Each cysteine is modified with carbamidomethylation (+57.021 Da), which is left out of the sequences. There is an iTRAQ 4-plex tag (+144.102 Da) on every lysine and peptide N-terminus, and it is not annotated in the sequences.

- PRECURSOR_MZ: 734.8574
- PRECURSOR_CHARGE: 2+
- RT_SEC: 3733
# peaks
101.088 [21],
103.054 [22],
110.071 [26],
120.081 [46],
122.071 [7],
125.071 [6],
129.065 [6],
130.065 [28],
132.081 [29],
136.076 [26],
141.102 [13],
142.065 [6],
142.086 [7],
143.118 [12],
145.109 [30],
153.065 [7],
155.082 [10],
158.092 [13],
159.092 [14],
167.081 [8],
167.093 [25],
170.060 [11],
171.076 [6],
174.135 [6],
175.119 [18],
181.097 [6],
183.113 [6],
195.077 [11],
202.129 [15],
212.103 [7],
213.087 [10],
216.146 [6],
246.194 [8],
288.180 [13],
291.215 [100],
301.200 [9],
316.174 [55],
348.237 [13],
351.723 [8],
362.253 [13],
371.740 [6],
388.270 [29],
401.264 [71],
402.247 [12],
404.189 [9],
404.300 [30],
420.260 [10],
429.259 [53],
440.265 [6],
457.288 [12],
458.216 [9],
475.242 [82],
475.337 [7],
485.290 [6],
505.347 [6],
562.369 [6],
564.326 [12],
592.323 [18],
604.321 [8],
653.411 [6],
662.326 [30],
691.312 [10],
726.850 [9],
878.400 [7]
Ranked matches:
1. GNLYWTDWNR [near certain, 99%]
Mods: only the fixed ones
Elemental formula: C65[13C]3H93N18[15N]O18
Mass error: -1.0 ppm
Explained intensity: 39%
Bond coverage: 7 of 9
Measured neutral mass: 1467.700 Da
Residues the ladder does not order: T6-D7, W8-N9
Peak assignments: 136.076: imm Y, 145.109: whole tag, 158.092: y(1)-NH3, 159.092: imm W, 174.135: a(1), 175.119: y(1), 202.129: b(1), 288.180: a(2), 316.174: b(2), 401.264: a(3), 429.259: b(3), 458.216: y(3)-NH3, 475.242: y(3), 564.326: a(4), 592.323: b(4), 691.312: y(5)

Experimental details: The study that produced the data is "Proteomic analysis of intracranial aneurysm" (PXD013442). Taxonomy: Homo sapiens. Sample details: material: brain vessel tissue; groups in itraq mix: control and three intracranial aneurysm subgroups (pooled). The digestion used trypsin. Which instrument and fragmentation? LTQ Orbitrap and HCD.